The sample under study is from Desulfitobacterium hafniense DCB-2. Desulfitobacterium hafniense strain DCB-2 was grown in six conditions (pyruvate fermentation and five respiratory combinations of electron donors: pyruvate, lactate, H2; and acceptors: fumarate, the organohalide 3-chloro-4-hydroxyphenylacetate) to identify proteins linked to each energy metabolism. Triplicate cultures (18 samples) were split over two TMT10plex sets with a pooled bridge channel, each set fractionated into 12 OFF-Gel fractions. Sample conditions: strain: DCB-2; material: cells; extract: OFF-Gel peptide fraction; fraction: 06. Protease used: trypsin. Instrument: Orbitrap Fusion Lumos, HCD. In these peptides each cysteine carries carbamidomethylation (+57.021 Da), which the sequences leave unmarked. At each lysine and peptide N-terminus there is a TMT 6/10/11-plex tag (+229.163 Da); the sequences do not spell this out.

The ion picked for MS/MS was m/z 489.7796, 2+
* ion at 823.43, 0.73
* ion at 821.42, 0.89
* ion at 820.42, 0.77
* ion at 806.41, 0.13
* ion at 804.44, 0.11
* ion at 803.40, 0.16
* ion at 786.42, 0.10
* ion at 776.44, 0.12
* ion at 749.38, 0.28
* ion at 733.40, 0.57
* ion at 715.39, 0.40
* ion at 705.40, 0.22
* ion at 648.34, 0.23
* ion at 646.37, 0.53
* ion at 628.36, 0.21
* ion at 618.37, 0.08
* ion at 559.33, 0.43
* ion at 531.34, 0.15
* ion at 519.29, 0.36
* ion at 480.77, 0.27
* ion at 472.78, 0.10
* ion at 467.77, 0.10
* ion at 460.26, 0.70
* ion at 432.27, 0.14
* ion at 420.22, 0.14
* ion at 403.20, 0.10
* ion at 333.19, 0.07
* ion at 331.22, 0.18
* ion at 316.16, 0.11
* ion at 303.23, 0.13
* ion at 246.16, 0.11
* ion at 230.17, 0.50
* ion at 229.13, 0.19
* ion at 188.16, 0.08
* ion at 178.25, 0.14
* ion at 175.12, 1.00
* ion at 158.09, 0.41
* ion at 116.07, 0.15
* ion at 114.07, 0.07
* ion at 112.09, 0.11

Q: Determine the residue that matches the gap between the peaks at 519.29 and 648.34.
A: With a residue mass of 129.04, glutamate (E) matches the gap of 129.05.

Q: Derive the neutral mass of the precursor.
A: In daltons, 977.545, from (m/z − 1.00728) × 2.

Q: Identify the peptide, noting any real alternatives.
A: TEVSSAR
Confidence: high, 99%

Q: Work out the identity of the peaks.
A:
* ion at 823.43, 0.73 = unknown
* ion at 821.42, 0.89 = unknown
* ion at 820.42, 0.77 = unknown
* ion at 806.41, 0.13 = unknown
* ion at 804.44, 0.11 = b6+
* ion at 803.40, 0.16 = unknown
* ion at 786.42, 0.10 = b6-H2O+
* ion at 776.44, 0.12 = a6+
* ion at 749.38, 0.28 = unknown
* ion at 733.40, 0.57 = b5+
* ion at 715.39, 0.40 = b5-H2O+
* ion at 705.40, 0.22 = a5+
* ion at 648.34, 0.23 = y6+
* ion at 646.37, 0.53 = b4+
* ion at 628.36, 0.21 = b4-H2O+
* ion at 618.37, 0.08 = a4+
* ion at 559.33, 0.43 = b3+
* ion at 531.34, 0.15 = a3+
* ion at 519.29, 0.36 = y5+
* ion at 480.77, 0.27 = precursor-H2O++
* ion at 472.78, 0.10 = unknown
* ion at 467.77, 0.10 = unknown
* ion at 460.26, 0.70 = b2+
* ion at 432.27, 0.14 = a2+
* ion at 420.22, 0.14 = y4+
* ion at 403.20, 0.10 = y4-NH3+
* ion at 333.19, 0.07 = y3+
* ion at 331.22, 0.18 = b1+
* ion at 316.16, 0.11 = y3-NH3+
* ion at 303.23, 0.13 = a1+
* ion at 246.16, 0.11 = y2+
* ion at 230.17, 0.50 = cleaved tag
* ion at 229.13, 0.19 = y2-NH3+
* ion at 188.16, 0.08 = unknown
* ion at 178.25, 0.14 = unknown
* ion at 175.12, 1.00 = y1+
* ion at 158.09, 0.41 = y1-NH3+
* ion at 116.07, 0.15 = unknown
* ion at 114.07, 0.07 = unknown
* ion at 112.09, 0.11 = immonium R-NH3

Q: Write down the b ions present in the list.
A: b1, b2, b3, b4, b5 and b6.

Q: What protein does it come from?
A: Methyl-accepting chemotaxis sensory transducer (Dhaf_4430, B8FVN3), residues 56 to 62.